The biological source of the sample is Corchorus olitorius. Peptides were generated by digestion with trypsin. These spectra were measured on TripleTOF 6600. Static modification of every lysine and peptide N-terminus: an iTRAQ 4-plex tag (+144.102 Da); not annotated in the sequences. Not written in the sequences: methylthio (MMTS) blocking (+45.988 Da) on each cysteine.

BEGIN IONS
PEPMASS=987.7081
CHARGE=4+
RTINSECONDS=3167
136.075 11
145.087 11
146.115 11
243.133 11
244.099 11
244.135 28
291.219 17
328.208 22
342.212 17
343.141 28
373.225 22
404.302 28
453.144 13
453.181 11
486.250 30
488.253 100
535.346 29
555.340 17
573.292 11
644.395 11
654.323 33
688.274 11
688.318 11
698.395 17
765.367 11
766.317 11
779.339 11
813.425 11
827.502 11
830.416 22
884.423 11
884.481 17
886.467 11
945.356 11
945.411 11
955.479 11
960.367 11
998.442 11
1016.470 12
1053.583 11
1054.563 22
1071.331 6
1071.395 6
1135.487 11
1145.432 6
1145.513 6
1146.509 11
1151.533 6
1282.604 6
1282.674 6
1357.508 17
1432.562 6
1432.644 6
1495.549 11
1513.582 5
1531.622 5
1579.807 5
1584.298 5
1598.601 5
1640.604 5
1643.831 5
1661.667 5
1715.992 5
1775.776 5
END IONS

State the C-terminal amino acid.
That is lysine (K).

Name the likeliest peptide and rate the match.
EVDPSTGDAEDDGVEDEYQLEDLEVVAADYMLK (prob. 99%)

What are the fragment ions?
136.075 [immonium Y], 243.133 [int(LE)], 291.219 [y1], 373.225 [b2], 404.302 [y2], 488.253 [b3], 535.346 [y3], 654.323 [b5-H2O], 698.395 [y4], 813.425 [y5], 830.416 [b7], 884.481 [y6], 945.411 [b8], 998.442 [b9-H2O], 1016.470 [b9], 1054.563 [y8], 1145.513 [b10], 1282.674 [y10], 1432.562 [b13], 1531.622 [b14]

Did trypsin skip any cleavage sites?
None were missed.

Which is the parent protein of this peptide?
Coatomer subunit gamma (COLO4_25920, A0A1R3HZG6), residues 743 to 775.

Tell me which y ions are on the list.
y1, y2, y3, y4, y5, y6, y8 and y10.